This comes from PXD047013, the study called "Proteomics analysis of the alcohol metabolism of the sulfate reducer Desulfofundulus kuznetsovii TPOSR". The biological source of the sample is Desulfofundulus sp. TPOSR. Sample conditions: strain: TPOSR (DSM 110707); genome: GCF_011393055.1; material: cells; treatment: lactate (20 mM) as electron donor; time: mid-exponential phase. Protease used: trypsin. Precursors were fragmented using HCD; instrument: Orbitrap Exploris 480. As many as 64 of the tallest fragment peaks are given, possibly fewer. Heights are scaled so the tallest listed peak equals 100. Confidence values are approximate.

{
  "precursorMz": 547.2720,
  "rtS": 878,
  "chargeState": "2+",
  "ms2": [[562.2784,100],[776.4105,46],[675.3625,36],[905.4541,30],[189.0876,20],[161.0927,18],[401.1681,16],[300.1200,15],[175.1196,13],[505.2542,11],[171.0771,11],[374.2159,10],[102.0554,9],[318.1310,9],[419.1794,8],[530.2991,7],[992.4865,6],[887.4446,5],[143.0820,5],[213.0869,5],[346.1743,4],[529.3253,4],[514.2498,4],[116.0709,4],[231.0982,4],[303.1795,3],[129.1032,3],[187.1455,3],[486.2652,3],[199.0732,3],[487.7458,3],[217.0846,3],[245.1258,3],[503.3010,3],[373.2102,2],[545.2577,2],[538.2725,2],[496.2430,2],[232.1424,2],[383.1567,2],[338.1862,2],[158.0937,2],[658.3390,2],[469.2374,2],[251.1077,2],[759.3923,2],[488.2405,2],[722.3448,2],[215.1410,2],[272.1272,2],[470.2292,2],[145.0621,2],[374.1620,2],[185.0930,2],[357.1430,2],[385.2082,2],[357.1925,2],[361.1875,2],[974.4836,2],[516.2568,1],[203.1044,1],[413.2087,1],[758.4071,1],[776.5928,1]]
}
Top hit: TSETIGMAQR
Est. probability: 99%
PTMs: none
Matched intensity: 85%
Cleavages seen: 9 of 9
Protein: Indolepyruvate ferredoxin oxidoreductase beta subunit (SAMN02745219_00226, A0A1M6API0)
Residues the ladder does not order: none
Matched peaks:
| m/z | ion |
|---|---|
| 102.0554 | E immonium |
| 158.0937 | y1-17 |
| 161.0927 | a2 |
| 171.0771 | b2-18 |
| 175.1196 | y1 |
| 187.1455 | int(TI-28) |
| 189.0876 | b2 |
| 199.0732 | int(SE-18) |
| 203.1044 | int(ET-28) |
| 213.0869 | int(ET-18) |
| 215.1410 | int(TI) |
| 217.0846 | int(SE) |
| 231.0982 | int(ET) |
| 300.1200 | b3-18 |
| 303.1795 | y2 |
| 318.1310 | b3 |
| 338.1862 | y6^2 |
| 357.1925 | y3-17 |
| 374.2159 | y3 |
| 401.1681 | b4-18 |
| 419.1794 | b4 |
| 487.7458 | y9-18^2 |
| 505.2542 | y4 |
| 514.2498 | b5-18 |
| 545.2577 | y5-17 |
| 562.2784 | y5 |
| 658.3390 | y6-17 |
| 675.3625 | y6 |
| 758.4071 | y7-18 |
| 776.4105 | y7 |
| 887.4446 | y8-18 |
| 905.4541 | y8 |
| 974.4836 | y9-18 |
| 992.4865 | y9 |